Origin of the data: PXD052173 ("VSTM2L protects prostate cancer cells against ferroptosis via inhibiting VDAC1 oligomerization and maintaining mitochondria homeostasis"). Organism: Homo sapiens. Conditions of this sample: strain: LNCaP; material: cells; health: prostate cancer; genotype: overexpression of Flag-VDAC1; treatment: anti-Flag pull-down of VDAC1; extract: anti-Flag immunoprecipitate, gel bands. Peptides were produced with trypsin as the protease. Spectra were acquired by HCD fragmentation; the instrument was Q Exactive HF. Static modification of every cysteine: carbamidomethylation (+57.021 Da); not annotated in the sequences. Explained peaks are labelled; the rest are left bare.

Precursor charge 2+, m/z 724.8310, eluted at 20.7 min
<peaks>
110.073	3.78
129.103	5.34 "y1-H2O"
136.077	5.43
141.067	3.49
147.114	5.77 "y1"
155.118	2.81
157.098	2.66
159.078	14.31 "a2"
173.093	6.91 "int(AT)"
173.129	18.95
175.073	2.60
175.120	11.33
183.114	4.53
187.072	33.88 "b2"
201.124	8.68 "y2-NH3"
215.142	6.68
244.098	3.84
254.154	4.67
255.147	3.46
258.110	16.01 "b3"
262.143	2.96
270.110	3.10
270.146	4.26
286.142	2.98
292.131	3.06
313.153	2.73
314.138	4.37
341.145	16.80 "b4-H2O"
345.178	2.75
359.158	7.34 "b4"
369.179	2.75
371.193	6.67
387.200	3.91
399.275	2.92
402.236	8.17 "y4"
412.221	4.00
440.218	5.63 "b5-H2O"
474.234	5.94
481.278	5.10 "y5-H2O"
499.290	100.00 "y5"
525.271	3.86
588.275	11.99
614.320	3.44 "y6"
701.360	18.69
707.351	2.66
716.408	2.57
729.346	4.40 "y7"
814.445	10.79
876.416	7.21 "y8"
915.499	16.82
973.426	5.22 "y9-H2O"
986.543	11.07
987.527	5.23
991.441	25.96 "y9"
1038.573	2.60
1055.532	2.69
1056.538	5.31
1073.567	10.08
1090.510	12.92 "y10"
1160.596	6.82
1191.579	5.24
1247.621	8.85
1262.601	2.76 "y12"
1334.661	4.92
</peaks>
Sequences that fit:
- GEATVS(+27.99)FDDPPSAK | probable, 90%
Modifications: formylation on S6
Chemical formula: C62H93N15O25
Calculated monoisotopic mass: 1447.6467 Da
Mass error: +0.5 ppm
Cleavages seen: 10 of 13
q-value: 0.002
Residues the ladder does not order: G1-E2, P11-A13